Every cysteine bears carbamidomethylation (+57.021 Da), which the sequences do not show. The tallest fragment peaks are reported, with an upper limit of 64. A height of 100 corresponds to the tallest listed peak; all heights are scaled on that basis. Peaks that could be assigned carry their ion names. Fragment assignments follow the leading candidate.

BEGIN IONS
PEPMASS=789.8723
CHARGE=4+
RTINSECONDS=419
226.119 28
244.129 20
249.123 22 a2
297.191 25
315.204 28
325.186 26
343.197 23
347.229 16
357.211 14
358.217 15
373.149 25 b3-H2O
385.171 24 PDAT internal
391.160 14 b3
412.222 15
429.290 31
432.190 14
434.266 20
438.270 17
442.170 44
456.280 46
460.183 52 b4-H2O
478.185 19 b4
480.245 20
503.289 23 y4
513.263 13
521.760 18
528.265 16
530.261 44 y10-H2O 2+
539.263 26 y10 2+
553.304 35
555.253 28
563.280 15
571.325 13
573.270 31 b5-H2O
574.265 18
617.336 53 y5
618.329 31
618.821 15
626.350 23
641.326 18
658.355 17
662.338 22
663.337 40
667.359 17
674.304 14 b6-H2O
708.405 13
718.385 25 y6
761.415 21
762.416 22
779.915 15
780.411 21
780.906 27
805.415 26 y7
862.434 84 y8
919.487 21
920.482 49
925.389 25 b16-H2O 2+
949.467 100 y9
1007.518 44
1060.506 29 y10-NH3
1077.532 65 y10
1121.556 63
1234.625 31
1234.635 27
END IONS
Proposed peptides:
1) EFNSITCENEMKPDATLVQSGSTNTNIR, good, 90%
Modifications: only the fixed ones
Molecular formula: C129H210N38O50S2
Mass error: +3.2 ppm
Explained intensity: 39%
Bonds covered: 9 of 27
Organism: Acetivibrio thermocellus
Neutral mass: 3155.460 Da
Looks chimeric with: VGSVLNSGTVNNSSIK [z=2] - b3 244.129, b4 343.197, y3 347.229, b5 456.280, y7 761.415, y9 919.487

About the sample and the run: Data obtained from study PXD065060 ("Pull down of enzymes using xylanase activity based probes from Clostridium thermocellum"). The sample originates from Acetivibrio thermocellus DSM 2360. Activity-based probe pull-down of xylanases from Clostridium thermocellum secretome grown on cellobiose. Secretomes were reacted with biotinylated probes 1-6-Bio or DMSO control, enriched on streptavidin beads and analysed by quantitative proteomics. Conditions of this sample: strain: DSM 2360; material: secretome; medium: MTC medium with cellobiose. Digestion protease: trypsin. The instrument in this experiment was timsTOF HT.